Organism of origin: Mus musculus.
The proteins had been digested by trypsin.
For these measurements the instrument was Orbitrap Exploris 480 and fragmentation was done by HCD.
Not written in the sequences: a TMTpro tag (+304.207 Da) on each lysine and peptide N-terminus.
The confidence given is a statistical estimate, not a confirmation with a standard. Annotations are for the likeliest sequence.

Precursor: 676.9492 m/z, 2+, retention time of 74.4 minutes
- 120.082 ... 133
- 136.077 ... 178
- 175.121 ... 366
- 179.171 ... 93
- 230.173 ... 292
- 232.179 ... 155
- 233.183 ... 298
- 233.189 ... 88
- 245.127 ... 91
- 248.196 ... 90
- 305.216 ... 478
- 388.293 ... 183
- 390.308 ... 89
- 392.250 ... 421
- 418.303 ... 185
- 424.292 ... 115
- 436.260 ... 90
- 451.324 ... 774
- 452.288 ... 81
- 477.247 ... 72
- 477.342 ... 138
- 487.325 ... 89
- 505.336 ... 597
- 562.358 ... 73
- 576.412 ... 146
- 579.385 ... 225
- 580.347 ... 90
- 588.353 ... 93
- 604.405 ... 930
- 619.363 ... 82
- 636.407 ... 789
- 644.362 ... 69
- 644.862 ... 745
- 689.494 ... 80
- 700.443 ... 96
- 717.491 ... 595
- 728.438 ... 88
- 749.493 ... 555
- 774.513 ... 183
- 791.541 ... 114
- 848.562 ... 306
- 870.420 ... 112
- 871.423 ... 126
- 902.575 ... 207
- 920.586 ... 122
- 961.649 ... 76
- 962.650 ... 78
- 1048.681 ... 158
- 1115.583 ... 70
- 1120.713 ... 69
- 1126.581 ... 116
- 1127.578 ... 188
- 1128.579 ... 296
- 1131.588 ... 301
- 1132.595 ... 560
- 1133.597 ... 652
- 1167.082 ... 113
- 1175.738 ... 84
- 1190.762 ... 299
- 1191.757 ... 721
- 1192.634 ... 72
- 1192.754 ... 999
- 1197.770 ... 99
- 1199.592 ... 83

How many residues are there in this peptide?
The peptide has 7 residues.

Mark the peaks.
{"y1": 451.32, "y2": 579.39, "y3": 636.41, "y4": 749.49, "y5": 848.56, "y6": 961.65, "b1": 392.25, "b2": 505.34, "b3": 604.41, "b4": 717.49, "b5": 774.51, "b6": 902.58, "y2-NH3": 562.36, "b2-H2O": 487.33, "a2": 477.34, "a3": 576.41, "a4": 689.49, "whole tag": 305.22, "y6 M+1": 962.65}

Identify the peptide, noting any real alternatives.
SLVLGQK - 0.99

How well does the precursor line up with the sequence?
theoretical_mz=676.9415; error=+11.4 ppm.

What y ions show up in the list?
y1, y2, y3, y4, y5 and y6.

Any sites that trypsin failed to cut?
None present.

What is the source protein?
Zinc finger FYVE domain-containing protein 16 (Zfyve16, Q80U44), residues 722 to 728; number of other genes with the same peptide: 1.